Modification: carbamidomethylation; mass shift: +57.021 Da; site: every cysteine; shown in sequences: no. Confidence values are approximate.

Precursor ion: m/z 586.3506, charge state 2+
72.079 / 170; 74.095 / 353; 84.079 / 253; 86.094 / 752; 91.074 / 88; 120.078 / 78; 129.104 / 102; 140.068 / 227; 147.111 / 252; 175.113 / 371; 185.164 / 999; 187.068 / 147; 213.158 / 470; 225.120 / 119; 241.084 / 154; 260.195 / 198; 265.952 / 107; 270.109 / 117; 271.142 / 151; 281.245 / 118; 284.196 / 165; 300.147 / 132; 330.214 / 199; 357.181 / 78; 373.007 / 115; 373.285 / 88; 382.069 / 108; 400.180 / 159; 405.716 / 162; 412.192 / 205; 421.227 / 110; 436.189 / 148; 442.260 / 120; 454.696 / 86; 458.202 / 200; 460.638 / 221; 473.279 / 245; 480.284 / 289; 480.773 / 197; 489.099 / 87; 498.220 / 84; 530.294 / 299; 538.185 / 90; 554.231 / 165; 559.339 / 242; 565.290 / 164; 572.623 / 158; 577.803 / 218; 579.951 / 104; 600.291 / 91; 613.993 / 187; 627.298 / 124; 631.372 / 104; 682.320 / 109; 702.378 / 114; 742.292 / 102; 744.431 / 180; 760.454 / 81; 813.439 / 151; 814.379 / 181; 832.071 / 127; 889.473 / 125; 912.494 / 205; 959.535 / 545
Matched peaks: 147.111 [y1 +K], 260.195 [y2 +L], 373.285 [y3 +L], 631.372 [y5 +EE], 959.535 [y8 +AEK], 213.158 [b2 +LV], 284.196 [b3 +A], 912.494 [b8], 185.164 [a2], 72.079 [imm. V], 86.094 [imm. L/I]
ID: LVAEKEELLK (confidence 99%)
Mods: none
Monoisotopic mass: 1170.6860 Da
Bonds covered: 6 of 9
Protein match: Mitochondrial pyruvate carrier (L484_012453, W9R8X9)
Protein positions: 228-237

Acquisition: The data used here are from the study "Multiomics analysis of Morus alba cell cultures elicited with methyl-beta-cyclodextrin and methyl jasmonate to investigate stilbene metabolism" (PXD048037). The sample was obtained from Morus alba. The digest was prepared with trypsin. Setup: 6550 iFunnel Q-TOF LC/MS, CID.